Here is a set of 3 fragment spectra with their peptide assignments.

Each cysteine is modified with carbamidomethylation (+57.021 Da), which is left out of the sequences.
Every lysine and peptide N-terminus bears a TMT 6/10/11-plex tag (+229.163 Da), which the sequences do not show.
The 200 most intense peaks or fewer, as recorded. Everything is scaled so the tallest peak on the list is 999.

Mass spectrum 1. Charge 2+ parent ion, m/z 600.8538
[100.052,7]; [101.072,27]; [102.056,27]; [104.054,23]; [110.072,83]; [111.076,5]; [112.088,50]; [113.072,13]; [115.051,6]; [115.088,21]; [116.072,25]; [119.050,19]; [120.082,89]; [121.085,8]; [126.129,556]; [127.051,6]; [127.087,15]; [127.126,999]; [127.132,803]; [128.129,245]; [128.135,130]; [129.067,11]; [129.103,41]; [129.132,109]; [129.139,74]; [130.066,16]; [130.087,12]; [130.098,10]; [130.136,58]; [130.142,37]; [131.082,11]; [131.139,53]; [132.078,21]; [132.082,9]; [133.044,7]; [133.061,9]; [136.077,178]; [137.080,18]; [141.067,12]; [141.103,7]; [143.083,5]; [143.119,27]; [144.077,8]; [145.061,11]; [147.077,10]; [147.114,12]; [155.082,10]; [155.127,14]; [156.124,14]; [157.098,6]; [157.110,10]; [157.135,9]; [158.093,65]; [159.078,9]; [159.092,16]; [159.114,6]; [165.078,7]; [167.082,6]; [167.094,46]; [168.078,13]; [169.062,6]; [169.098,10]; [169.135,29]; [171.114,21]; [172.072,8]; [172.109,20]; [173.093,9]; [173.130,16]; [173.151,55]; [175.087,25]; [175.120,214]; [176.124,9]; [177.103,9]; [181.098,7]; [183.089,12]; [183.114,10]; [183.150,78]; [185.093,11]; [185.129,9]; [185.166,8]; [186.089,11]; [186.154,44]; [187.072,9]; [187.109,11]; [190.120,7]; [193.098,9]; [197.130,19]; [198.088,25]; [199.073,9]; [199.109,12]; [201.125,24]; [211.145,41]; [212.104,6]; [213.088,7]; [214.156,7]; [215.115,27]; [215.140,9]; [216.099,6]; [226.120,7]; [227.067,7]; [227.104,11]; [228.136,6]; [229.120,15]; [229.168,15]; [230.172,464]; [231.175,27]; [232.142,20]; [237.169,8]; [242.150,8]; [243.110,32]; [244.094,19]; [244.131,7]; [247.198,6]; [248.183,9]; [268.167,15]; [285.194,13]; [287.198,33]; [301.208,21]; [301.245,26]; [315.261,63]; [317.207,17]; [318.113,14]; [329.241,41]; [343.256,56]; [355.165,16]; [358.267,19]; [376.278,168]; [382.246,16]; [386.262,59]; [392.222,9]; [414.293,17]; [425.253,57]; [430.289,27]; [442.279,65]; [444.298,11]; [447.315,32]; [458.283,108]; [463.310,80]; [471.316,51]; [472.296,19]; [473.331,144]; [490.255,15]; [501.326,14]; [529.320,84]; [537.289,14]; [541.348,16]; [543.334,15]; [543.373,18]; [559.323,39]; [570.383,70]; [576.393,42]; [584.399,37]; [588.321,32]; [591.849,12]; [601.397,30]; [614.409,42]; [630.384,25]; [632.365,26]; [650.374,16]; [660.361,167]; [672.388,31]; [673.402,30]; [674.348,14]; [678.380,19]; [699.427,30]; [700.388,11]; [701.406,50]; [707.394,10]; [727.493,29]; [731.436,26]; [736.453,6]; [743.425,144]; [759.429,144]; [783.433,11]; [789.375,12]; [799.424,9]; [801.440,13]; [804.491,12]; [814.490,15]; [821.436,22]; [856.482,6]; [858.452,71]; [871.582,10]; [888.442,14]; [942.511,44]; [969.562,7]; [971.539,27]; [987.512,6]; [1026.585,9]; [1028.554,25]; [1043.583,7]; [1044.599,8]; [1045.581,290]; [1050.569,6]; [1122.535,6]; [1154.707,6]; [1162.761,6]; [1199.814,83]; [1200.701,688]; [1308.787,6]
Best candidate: IDAMVPIGR [near certain, 99%]
Fragment annotation: 175.12 (y1) | 232.14 (y2) | 442.28 (y4) | 541.35 (y5) | 672.39 (y6) | 743.43 (y7) | 858.45 (y8) | 343.26 (b1) | 458.28 (b2) | 529.32 (b3) | 660.36 (b4) | 759.43 (b5) | 856.48 (b6) | 969.56 (b7) | 1026.59 (b8) | 157.11 (y1-H2O) | 158.09 (y1-NH3) | 215.12 (y2-NH3) | 425.25 (y4-NH3) | 315.26 (a1) | 430.29 (a2) | 501.33 (a3) | 632.37 (a4) | 731.44 (a5) | 591.85 (prec-H2O++) | 1200.70 (prec) | 268.17 (PIG internal) | 318.11 (DAM internal) | 104.05 (Imm-M) | 112.09 (Imm-R-NH3) | 230.17 (tag ion) | 126.13 (tag reporter) | 127.13 (tag reporter) | 127.13 (tag reporter) | 128.13 (tag reporter) | 128.14 (tag reporter) | 129.13 (tag reporter) | 129.14 (tag reporter) | 130.14 (tag reporter) | 130.14 (tag reporter) | 131.14 (tag reporter) | 176.12 (y1 isotope) | 231.18 (tag ion isotope)

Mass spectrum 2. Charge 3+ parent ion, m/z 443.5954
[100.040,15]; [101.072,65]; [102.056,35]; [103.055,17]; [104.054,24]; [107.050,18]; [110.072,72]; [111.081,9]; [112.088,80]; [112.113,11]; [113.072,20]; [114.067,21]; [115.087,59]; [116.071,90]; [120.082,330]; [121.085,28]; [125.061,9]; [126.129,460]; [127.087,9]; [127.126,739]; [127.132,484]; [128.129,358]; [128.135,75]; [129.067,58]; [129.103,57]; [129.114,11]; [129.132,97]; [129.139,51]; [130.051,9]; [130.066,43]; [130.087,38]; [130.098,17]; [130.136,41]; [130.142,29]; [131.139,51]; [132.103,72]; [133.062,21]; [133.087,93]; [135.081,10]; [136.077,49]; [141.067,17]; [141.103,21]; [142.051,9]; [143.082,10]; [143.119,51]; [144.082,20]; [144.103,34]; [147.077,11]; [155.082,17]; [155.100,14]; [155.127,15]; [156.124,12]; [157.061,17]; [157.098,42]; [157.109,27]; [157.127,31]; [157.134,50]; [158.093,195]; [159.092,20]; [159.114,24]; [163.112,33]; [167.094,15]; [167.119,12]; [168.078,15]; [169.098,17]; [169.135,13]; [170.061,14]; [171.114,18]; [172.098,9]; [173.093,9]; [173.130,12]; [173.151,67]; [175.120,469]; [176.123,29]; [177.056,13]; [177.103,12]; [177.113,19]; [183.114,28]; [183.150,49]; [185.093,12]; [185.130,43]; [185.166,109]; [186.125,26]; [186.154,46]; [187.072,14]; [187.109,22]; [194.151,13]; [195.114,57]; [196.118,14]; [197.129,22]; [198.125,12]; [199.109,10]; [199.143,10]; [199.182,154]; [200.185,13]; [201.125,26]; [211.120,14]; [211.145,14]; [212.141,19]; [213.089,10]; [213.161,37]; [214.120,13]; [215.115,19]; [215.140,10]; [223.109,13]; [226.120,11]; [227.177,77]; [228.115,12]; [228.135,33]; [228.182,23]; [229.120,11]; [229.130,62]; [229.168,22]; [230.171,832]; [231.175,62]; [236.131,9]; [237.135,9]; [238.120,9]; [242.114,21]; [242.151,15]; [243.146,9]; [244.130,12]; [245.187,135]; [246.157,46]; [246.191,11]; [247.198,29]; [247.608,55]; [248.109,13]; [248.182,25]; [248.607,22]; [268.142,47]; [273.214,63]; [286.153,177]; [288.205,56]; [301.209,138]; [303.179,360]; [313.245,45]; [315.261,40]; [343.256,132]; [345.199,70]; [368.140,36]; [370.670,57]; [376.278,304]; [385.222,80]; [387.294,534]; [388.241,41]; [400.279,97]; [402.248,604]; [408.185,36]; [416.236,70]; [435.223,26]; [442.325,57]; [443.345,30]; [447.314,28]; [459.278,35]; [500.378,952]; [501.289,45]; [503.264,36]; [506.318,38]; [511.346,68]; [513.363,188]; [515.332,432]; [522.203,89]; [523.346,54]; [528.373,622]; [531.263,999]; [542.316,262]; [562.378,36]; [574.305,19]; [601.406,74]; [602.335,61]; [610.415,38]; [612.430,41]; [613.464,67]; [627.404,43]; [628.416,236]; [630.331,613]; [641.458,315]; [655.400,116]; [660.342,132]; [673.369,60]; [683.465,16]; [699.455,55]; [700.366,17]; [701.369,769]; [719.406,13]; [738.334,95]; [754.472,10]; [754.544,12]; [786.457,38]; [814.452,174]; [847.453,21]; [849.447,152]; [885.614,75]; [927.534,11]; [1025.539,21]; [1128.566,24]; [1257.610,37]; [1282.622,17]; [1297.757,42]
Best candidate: DADVALLVGAR [near certain, 99%]
Fragment annotation: 175.12 (y1) | 246.16 (y2) | 303.18 (y3) | 402.25 (y4) | 515.33 (y5) | 628.42 (y6) | 699.46 (y7) | 345.20 (b1) | 416.24 (b2) | 531.26 (b3) | 630.33 (b4) | 701.37 (b5) | 814.45 (b6) | 927.53 (b7) | 157.11 (y1-H2O) | 158.09 (y1-NH3) | 229.13 (y2-NH3) | 286.15 (y3-NH3) | 385.22 (y4-NH3) | 388.24 (a2) | 503.26 (a3) | 602.34 (a4) | 786.46 (a6) | 228.14 (VGA internal) | 112.09 (Imm-R-NH3) | 129.11 (Imm-R) | 230.17 (tag ion) | 126.13 (tag reporter) | 127.13 (tag reporter) | 127.13 (tag reporter) | 128.13 (tag reporter) | 128.14 (tag reporter) | 129.13 (tag reporter) | 129.14 (tag reporter) | 130.14 (tag reporter) | 130.14 (tag reporter) | 131.14 (tag reporter) | 176.12 (y1 isotope) | 231.18 (tag ion isotope)

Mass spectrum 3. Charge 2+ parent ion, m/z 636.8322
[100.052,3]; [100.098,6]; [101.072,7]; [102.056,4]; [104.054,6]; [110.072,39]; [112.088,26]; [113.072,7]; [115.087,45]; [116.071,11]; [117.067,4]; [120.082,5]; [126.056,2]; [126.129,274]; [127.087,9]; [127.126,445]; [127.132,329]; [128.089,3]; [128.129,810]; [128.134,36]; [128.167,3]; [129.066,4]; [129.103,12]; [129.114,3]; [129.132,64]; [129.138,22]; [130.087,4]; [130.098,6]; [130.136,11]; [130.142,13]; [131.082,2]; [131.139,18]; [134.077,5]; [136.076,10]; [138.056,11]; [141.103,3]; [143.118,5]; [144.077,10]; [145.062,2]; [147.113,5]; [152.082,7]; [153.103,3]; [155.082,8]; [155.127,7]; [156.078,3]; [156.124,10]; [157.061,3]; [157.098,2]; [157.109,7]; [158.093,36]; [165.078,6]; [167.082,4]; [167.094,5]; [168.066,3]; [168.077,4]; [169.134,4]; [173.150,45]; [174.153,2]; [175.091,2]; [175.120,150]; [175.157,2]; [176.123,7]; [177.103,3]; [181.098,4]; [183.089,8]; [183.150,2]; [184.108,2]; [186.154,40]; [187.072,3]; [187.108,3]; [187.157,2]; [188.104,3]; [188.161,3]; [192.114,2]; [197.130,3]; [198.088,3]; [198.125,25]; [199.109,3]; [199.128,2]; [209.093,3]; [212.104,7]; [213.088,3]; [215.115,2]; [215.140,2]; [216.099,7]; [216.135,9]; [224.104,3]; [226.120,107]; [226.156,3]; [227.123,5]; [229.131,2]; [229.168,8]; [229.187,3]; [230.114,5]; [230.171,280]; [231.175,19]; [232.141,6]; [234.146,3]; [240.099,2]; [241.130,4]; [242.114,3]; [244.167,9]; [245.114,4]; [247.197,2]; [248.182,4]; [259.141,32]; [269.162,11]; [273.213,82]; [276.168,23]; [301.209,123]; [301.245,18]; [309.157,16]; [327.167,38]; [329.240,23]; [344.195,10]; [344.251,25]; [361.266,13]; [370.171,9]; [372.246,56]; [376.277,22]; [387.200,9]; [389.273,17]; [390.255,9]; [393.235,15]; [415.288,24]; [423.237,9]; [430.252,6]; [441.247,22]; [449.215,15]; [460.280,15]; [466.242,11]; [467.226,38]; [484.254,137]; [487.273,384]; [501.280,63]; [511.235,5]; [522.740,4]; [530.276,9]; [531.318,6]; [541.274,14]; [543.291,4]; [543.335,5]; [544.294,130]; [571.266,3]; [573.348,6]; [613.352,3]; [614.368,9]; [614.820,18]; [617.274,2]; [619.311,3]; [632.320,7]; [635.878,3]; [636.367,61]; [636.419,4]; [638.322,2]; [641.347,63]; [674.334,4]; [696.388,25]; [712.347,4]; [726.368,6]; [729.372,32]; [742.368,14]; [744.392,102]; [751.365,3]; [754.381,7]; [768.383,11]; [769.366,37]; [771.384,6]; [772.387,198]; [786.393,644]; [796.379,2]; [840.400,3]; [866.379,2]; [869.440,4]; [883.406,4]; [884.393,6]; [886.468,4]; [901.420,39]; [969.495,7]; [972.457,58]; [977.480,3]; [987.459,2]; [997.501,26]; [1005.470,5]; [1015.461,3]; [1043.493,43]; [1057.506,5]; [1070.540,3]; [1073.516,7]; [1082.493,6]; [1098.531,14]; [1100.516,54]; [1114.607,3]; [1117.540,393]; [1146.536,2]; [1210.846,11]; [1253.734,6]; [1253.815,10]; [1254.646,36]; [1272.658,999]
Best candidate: AADGPMPQTR [near certain, 99%]
Fragment annotation: 175.12 (y1) | 276.17 (y2) | 501.28 (y4) | 632.32 (y5) | 729.37 (y6) | 786.39 (y7) | 901.42 (y8) | 972.46 (y9) | 301.21 (b1) | 372.25 (b2) | 487.27 (b3) | 544.29 (b4) | 641.35 (b5) | 772.39 (b6) | 869.44 (b7) | 997.50 (b8) | 157.11 (y1-H2O) | 158.09 (y1-NH3) | 259.14 (y2-NH3) | 387.20 (y3-NH3) | 484.25 (y4-NH3) | 712.35 (y6-NH3) | 768.38 (y7-H2O) | 769.37 (y7-NH3) | 883.41 (y8-H2O) | 884.39 (y8-NH3) | 754.38 (b6-H2O) | 273.21 (a1) | 344.25 (a2) | 613.35 (a5) | 744.39 (a6) | 1272.66 (prec) | 127.09 (GP-CO internal) | 155.08 (GP internal) | 187.07 (AD internal) | 198.13 (PQ-CO internal) | 212.10 (QT-H2O internal) | 226.12 (PQ internal) | 230.11 (QT internal) | 309.16 (PQT-H2O internal) | 327.17 (PQT internal) | 101.07 (Imm-Q) | 104.05 (Imm-M) | 112.09 (Imm-R-NH3) | 129.11 (Imm-R) | 230.17 (tag ion) | 126.13 (tag reporter) | 127.13 (tag reporter) | 127.13 (tag reporter) | 128.13 (tag reporter) | 128.13 (tag reporter) | 129.13 (tag reporter) | 129.14 (tag reporter) | 130.14 (tag reporter) | 130.14 (tag reporter) | 131.14 (tag reporter) | 176.12 (y1 isotope) | 199.13 (PQ-CO internal isotope) | 227.12 (PQ internal isotope) | 231.18 (tag ion isotope)

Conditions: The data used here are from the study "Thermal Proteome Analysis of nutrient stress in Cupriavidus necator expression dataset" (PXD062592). The origin of the sample is Cupriavidus necator H16. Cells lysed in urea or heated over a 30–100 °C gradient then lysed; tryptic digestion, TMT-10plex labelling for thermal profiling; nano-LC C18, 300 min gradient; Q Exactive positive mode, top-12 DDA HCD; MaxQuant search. Proteins were subjected to digestion with trypsin. The data come from Q Exactive. Peaks come from MaxQuant's processed lists, in which most multiply charged fragments are given as 1+.